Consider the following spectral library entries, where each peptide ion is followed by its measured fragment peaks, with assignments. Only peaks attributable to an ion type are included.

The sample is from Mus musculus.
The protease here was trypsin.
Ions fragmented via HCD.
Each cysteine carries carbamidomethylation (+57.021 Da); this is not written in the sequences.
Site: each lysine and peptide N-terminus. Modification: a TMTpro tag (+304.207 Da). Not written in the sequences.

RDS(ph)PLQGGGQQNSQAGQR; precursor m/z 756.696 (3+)
175.12 15 y1+
288.67 24 b2++
323.18 63 b3-H3PO4++
371.71 7 b4-H3PO4++
372.17 11 b3++
431.23 11 y4+
541.27 12 b6++
641.84 7 b10-H3PO4++
645.36 34 b3-H3PO4+
646.33 12 y6+
690.83 7 b10++
724.04 100 precursor-H3PO4+++
760.37 19 y7+
888.42 14 y8+
1073.50 14 y10+
1130.52 16 y11+
1187.55 50 y12+
1298.58 12 y13-NH3+
1315.60 14 y13+
1525.74 26 y15+
Match probability: 0.99